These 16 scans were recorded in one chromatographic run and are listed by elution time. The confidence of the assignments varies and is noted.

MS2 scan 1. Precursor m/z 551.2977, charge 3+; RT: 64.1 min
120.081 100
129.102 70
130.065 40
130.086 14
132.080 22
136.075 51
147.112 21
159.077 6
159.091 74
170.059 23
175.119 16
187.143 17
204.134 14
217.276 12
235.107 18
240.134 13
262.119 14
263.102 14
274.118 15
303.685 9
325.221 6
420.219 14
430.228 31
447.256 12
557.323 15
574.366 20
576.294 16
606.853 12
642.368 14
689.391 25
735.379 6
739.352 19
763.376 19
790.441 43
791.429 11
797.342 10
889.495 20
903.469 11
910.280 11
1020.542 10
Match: VGTIGGFMVTN[Deamidated]GKITR
ID confidence: very likely, 90%
Share of listed intensity explained: 40%; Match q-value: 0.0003
Peak assignments:
m/z 120.081: imm(F)
m/z 129.102: a2
m/z 175.119: y1
m/z 240.134: b3-H2O
m/z 262.119: int GGF
m/z 574.366: y5
m/z 689.391: y6
m/z 735.379: a8
m/z 763.376: b8
m/z 790.441: y7
m/z 889.495: y8
m/z 1020.542: y9

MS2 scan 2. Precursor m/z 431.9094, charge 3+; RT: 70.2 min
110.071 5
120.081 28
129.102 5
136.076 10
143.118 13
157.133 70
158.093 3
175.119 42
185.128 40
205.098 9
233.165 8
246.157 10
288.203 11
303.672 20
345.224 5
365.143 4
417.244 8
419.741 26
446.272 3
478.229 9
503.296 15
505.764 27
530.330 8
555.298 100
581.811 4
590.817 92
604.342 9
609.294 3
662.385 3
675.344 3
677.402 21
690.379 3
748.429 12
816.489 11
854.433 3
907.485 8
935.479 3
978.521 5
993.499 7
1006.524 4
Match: LAVGDIVTGTVAR with a sodium ion in place of a proton (+21.982 Da); the site is not settled
ID confidence: very likely, 90%
Peak assignments:
m/z 157.133: a2
m/z 158.093: y1-NH3
m/z 175.119: y1
m/z 185.128: b2
m/z 246.157: y2
m/z 345.224: y3
m/z 365.143: int AVGD[Cation:Na]
m/z 446.272: y4
m/z 478.229: b5
m/z 503.296: y5
m/z 505.764: y10^2
m/z 555.298: y11^2
m/z 581.811: y12-H2O^2
m/z 590.817: y12^2
m/z 604.342: y6
m/z 662.385: a7
m/z 690.379: b7
m/z 816.489: y8
m/z 993.499: y10-NH3

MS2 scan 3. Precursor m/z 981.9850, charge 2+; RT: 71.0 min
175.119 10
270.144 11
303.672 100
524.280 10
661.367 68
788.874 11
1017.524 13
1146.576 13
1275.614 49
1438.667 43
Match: LSSVHYEENLEPFIER as its M+1 isotope
ID confidence: very likely, 90%
Share of listed intensity explained: 66%; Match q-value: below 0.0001
Peak assignments:
m/z 175.119: y1
m/z 270.144: b3-H2O
m/z 524.280: b5
m/z 661.367: y5
m/z 1017.524: y8
m/z 1146.576: y9
m/z 1275.614: y10
m/z 1438.667: y11

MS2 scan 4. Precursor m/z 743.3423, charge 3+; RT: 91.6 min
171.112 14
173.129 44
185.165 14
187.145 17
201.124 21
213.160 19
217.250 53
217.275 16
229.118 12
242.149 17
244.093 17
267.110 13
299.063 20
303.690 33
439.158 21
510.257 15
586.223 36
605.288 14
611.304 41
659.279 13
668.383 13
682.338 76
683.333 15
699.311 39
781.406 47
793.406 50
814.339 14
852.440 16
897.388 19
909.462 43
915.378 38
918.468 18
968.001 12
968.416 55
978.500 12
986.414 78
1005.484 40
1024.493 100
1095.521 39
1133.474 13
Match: DGHEFIDTAFAN[Deamidated]GAVATFSEK
ID confidence: very likely, 90%
Share of listed intensity explained: 66%
Peak assignments:
m/z 171.112: int AV
m/z 201.124: int ID-CO
m/z 229.118: int ID
m/z 242.149: int AVA
m/z 244.093: int AN[Deamidated]G
m/z 267.110: int HE
m/z 439.158: b4
m/z 510.257: y4
m/z 586.223: b5
m/z 611.304: y5
m/z 682.338: y6
m/z 699.311: b6
m/z 781.406: y7
m/z 814.339: b7
m/z 852.440: y8
m/z 897.388: b8-H2O
m/z 909.462: y9
m/z 915.378: b8
m/z 968.416: b9-H2O
m/z 986.414: b9
m/z 1024.493: y10
m/z 1095.521: y11
m/z 1133.474: b10

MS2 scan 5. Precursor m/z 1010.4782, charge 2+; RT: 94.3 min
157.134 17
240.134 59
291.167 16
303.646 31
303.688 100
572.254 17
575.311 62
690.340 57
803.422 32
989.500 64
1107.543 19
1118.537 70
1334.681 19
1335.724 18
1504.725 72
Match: GTVEEN[Deamidated]GTLEWIDGNLGSK
ID confidence: very likely, 90%
Share of listed intensity explained: 66%
Peak assignments:
m/z 240.134: b3-H2O
m/z 291.167: y3
m/z 575.311: y6
m/z 690.340: y7
m/z 803.422: y8
m/z 989.500: y9
m/z 1118.537: y10
m/z 1504.725: y14

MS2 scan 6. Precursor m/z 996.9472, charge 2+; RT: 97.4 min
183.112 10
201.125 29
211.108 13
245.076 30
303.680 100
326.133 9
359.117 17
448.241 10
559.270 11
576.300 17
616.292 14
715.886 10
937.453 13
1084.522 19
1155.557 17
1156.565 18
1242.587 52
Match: EVDENYSAFDFVQEATK as its M+1 isotope
ID confidence: very likely, 90%
Share of listed intensity explained: 61%; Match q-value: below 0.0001
Peak assignments:
m/z 201.125: a2
m/z 211.108: b2-H2O
m/z 245.076: int DE
m/z 326.133: b3-H2O
m/z 359.117: int DEN
m/z 448.241: y4
m/z 559.270: y5-NH3
m/z 937.453: y8
m/z 1084.522: y9
m/z 1155.557: y10
m/z 1156.565: y10+i
m/z 1242.587: y11

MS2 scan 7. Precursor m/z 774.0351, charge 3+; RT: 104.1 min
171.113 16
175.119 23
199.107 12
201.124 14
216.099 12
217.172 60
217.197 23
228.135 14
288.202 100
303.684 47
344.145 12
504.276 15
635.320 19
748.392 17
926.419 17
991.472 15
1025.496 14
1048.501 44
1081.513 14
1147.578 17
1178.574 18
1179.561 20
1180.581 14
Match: YGFSKDEVVM[Oxidation]VGDQLMTDIR as its M+1 isotope
ID confidence: near certain, 99%
Share of listed intensity explained: 53%; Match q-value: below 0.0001
Peak assignments:
m/z 175.119: y1
m/z 288.202: y2
m/z 344.145: int DEV
m/z 504.276: y4
m/z 635.320: y5
m/z 748.392: y6
m/z 926.419: b8
m/z 991.472: y8
m/z 1025.496: b9
m/z 1048.501: y9
m/z 1147.578: y10

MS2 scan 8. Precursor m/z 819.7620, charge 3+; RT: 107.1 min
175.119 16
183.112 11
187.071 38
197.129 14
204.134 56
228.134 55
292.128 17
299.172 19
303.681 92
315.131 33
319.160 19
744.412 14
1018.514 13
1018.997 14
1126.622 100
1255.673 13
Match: LNYQVDDQLLEPSVVAHQ[Deamidated]FLK
ID confidence: likely, 80%
Close rivals: something unlisted - long shot, 20%
Peak assignments:
m/z 204.134: y3^2
m/z 228.134: b2
m/z 292.128: int YQ
m/z 744.412: y6
m/z 1126.622: y10
m/z 1255.673: y11

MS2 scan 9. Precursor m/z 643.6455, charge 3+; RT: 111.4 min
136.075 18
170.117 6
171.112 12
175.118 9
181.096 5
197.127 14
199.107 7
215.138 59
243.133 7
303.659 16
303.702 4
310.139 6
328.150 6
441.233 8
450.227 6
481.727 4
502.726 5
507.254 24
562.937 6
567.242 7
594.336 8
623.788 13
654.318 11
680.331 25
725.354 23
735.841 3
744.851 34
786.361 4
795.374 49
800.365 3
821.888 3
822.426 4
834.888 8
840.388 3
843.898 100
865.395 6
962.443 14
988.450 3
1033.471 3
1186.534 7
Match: EIPTELIEAADAFGSTSR with a sodium ion in place of a proton (+21.982 Da); the site is not settled
ID confidence: very likely, 90%
Peak assignments:
m/z 171.112: int PT-CO
m/z 175.118: y1
m/z 181.096: int PT-H2O
m/z 199.107: int PT
m/z 215.138: a2
m/z 243.133: b2
m/z 310.139: int PTE-H2O
m/z 328.150: int PTE
m/z 441.233: b4
m/z 450.227: y4
m/z 507.254: y5
m/z 562.937: y16^3
m/z 567.242: y11^2
m/z 623.788: y12^2
m/z 654.318: y6
m/z 680.331: y13^2
m/z 725.354: y7
m/z 735.841: y14-H2O^2
m/z 744.851: y14^2
m/z 786.361: y15-H2O^2
m/z 795.374: y15^2
m/z 834.888: y16-H2O^2
m/z 840.388: y8
m/z 843.898: y16^2

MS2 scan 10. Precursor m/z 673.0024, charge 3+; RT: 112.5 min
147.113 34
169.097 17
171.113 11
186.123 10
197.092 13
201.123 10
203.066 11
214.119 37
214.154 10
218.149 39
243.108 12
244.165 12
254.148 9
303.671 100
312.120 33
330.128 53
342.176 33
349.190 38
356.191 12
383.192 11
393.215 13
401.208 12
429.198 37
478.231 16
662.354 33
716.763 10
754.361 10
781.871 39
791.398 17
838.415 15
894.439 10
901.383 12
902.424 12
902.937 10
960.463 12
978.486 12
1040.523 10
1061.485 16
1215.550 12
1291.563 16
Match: VNQIGTLTETFEAIEMAK with a sodium ion in place of a proton (+21.982 Da) (unlocalised)
ID confidence: very likely, 90%
Peak assignments:
m/z 147.113: y1
m/z 171.113: int IG
m/z 186.123: a2
m/z 197.092: b2-NH3
m/z 201.123: y2-NH3
m/z 214.119: b2
m/z 218.149: y2
m/z 243.108: int NQ
m/z 342.176: b3
m/z 349.190: y3
m/z 356.191: int NQI
m/z 478.231: y4
m/z 662.354: y6
m/z 781.871: y14^2
m/z 838.415: y15^2
m/z 1040.523: b10-NH3
m/z 1061.485: y9

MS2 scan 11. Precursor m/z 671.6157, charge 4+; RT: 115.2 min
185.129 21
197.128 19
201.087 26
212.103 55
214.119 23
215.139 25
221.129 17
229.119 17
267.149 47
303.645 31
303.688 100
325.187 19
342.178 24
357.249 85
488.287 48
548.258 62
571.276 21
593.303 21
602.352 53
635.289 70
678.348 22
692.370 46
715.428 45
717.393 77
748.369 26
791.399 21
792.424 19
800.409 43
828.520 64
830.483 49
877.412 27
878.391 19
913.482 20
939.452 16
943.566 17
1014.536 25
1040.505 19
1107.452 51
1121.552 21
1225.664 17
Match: FFPHTAVITPNLAEAELLTQMPIK as its M+2 isotope
ID confidence: very likely, 85%
Close rivals: something unlisted - long shot, 15%
Share of listed intensity explained: 30%; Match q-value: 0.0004
Peak assignments:
m/z 267.149: a2
m/z 325.187: int PNL
m/z 357.249: y3
m/z 488.287: y4
m/z 717.393: y6
m/z 800.409: b7
m/z 830.483: y7
m/z 913.482: b8
m/z 943.566: y8
m/z 1014.536: b9

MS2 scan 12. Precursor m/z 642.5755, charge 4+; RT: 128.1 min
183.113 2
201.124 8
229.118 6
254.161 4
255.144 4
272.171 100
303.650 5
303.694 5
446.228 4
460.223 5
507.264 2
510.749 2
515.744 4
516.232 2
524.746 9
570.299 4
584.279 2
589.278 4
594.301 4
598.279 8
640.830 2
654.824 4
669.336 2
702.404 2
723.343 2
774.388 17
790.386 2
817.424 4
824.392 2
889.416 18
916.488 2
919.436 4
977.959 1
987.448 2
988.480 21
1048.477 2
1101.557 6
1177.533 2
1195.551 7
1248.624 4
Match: EVISLIPEEFIVDGFQGIRDPR with a calcium ion in place of two protons (+37.947 Da); the site is not settled
ID confidence: toss-up, 40%
Close rivals: something unlisted - toss-up, 60%
Peak assignments:
m/z 201.124: a2
m/z 229.118: b2
m/z 254.161: y2-H2O
m/z 255.144: y2-NH3
m/z 272.171: y2
m/z 507.264: y13^3
m/z 919.436: b8
m/z 1048.477: b9
m/z 1177.533: b10-H2O
m/z 1195.551: b10

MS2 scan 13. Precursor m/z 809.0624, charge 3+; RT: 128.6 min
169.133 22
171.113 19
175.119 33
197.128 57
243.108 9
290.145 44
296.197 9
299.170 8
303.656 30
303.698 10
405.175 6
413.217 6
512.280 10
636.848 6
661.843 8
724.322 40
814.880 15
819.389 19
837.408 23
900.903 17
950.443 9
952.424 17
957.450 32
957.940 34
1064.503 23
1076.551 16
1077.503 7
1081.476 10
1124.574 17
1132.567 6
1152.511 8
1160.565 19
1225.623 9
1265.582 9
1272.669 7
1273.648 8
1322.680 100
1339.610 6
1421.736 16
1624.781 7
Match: AVQNVLGDMPIIAEDLGYVDDR + a sodium ion in place of a proton (+21.982 Da) (site open)
ID confidence: very likely, 90%
Peak assignments:
m/z 171.113: b2
m/z 175.119: y1
m/z 243.108: int QN
m/z 290.145: y2
m/z 299.170: b3
m/z 405.175: y3
m/z 413.217: b4
m/z 512.280: b5
m/z 724.322: y6
m/z 819.389: b8
m/z 837.408: y7
m/z 900.903: y16^2
m/z 950.443: b9
m/z 952.424: y8
m/z 957.450: y17^2
m/z 1081.476: y9
m/z 1152.511: y10
m/z 1160.565: b11
m/z 1265.582: y11
m/z 1273.648: b12

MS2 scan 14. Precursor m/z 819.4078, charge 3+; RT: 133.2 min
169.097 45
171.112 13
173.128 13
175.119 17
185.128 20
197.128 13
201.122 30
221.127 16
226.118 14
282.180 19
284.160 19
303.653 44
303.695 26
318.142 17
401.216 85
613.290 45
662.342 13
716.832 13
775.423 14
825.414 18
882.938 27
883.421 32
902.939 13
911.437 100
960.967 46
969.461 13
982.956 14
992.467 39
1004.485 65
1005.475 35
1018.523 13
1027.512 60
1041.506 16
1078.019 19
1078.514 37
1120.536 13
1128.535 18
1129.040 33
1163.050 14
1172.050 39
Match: ISTFSVGPDRDQTNILESVWGL + a sodium ion in place of a proton (+21.982 Da) (site open)
ID confidence: toss-up, 40%
Close rivals: something unlisted - toss-up, 60%
Peak assignments:
m/z 171.112: y2-H2O
m/z 173.128: a2
m/z 201.122: b2
m/z 284.160: b3-H2O
m/z 825.414: y7
m/z 882.938: y15^2
m/z 911.437: y16^2
m/z 960.967: y17^2
m/z 982.956: b18-H2O^2
m/z 1004.485: y18^2
m/z 1041.506: b19^2
m/z 1078.019: y19^2
m/z 1078.514: y19^2+i
m/z 1128.535: y20^2
m/z 1129.040: y20^2+i
m/z 1163.050: b21^2
m/z 1172.050: y21^2

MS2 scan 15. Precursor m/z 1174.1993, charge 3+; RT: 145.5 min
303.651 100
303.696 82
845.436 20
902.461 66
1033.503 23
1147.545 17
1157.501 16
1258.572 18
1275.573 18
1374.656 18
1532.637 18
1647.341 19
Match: M[Oxidation]RENSFDFNDFIEQLDQVQNMGPMEDILK as its M+1 isotope
ID confidence: toss-up, 55%
Close rivals: something unlisted - toss-up, 45%
Peak assignments:
m/z 845.436: y7
m/z 902.461: y8
m/z 1033.503: y9
m/z 1147.545: y10
m/z 1258.572: y11-NH3
m/z 1374.656: y12
m/z 1532.637: b12

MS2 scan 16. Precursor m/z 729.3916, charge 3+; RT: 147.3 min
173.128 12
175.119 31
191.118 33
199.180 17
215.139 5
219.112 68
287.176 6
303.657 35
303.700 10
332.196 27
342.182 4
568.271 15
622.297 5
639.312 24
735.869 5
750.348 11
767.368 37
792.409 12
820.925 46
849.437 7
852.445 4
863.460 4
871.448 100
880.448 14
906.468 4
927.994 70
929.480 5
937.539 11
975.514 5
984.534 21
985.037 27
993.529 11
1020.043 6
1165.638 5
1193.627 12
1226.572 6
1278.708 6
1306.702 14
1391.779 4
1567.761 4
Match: no peptide assigned

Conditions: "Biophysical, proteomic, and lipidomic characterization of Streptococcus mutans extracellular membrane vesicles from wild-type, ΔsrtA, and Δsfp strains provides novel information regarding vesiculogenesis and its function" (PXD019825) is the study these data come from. Organism of origin: Streptococcus mutans serotype C. Streptococcus mutans wild type and deletion mutants of sortase A and the 4'-phosphopantetheinyl transferase Sfp were compared. These runs are the proteomes of cytoplasmic membrane preparations from each strain. The design tests how the gene deletions change the membrane proteome. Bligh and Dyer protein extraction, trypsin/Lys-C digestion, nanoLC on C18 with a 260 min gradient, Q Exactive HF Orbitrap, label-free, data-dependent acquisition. Recorded for this sample: material: cytoplasmic membrane; medium: Terleckyj defined medium; genotype: wild type. The enzyme used for digestion was trypsin. Spectrometer: Q Exactive HF.